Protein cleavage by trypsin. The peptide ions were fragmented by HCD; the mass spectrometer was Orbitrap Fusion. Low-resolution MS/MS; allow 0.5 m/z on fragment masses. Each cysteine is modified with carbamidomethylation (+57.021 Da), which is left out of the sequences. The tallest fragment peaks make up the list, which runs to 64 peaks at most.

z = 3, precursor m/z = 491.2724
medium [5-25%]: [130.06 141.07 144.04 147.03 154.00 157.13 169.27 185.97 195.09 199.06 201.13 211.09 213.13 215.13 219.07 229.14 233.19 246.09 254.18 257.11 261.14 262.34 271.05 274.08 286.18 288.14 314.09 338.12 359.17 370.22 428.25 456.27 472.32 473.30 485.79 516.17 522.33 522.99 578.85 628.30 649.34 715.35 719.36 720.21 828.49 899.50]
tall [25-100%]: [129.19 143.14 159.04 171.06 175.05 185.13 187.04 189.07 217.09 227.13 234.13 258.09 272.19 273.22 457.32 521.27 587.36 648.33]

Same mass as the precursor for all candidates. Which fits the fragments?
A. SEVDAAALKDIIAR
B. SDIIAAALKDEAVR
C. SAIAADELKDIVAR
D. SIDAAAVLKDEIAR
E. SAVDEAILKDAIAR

Chosen: A (SEVDAAALKDIIAR).

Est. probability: 0.99
Peak labels: y1 (175.05), a2 (189.07), b2 (217.09), y10(2+) (521.27), y5 (587.36), y7 (828.49), y2 (246.09), y12(2+) (628.30), b2-H2O (199.06), y8 (899.50), a3 (288.14), y4 (472.32), y3 (359.17), y6 (715.35), y11(2+) (578.85), y2-NH3 (229.14), y1-H2O (157.13), y9(2+) (485.79)